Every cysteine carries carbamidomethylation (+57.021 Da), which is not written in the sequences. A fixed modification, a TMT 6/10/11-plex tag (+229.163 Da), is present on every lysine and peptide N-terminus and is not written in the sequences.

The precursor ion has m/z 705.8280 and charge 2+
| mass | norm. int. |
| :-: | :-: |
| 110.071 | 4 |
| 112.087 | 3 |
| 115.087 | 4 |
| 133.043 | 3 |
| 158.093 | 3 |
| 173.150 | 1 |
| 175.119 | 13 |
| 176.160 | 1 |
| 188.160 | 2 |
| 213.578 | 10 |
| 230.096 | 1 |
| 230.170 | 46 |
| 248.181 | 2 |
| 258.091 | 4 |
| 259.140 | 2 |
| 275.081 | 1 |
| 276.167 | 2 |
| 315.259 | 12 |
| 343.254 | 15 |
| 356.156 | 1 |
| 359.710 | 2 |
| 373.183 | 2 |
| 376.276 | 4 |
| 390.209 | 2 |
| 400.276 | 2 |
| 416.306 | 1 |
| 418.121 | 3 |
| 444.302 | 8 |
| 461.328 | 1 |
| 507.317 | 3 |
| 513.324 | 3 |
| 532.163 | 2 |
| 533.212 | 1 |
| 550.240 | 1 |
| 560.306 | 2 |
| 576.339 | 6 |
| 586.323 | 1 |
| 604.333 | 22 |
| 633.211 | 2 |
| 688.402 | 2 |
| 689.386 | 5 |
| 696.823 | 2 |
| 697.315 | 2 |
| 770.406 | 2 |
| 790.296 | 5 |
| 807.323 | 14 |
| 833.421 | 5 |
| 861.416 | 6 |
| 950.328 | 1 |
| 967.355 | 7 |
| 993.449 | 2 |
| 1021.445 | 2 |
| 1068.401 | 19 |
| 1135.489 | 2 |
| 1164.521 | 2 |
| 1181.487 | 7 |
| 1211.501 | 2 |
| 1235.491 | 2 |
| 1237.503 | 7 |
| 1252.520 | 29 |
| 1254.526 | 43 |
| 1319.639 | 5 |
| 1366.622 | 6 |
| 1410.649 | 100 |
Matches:
1. LTCPCCNTR (99%)
Precursor error: -0.2 ppm
Explained intensity: 66%
Species: Homo sapiens
Neutral mass: 1409.641 Da
Order not fixed by the main ion series: P4-C5
Identified fragments: 1410.649 is parent; 230.170 is cleaved tag; 604.333 is b3; 1068.401 is y8; 343.254 is b1; 807.323 is y6; 175.119 is y1; 315.259 is a1; 444.302 is b2; 967.355 is y7; 861.416 is b5; 576.339 is a3; 833.421 is a5; 790.296 is y6-17; 418.121 is int(CPC); 133.043 is immonium C(cam); 158.093 is y1-17; 112.087 is immonium R-17; 696.823 is parent-18^2; 1135.489 is b7; 276.167 is y2; 993.449 is a6; 532.163 is int(PCCN); 1021.445 is b6; 373.183 is y3-17; 697.315 is parent-17^2; 390.209 is y3; 633.211 is int(PCCNT); 259.140 is y2-17; 586.323 is b3-18; 950.328 is y7-17; 550.240 is y4; 533.212 is y4-17; 416.306 is a2

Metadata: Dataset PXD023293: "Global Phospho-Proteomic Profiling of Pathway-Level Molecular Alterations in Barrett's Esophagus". Organism(s): Homo sapiens. Sample conditions: material: esophageal biopsy; multiplexed: Barrett's esophagus, paired adjacent normal and non-Barrett's control biopsies. Protein cleavage by trypsin. Data acquired on Q Exactive HF-X. Processing: isotope clusters collapsed and converted to charge 1; other peaks left as measured.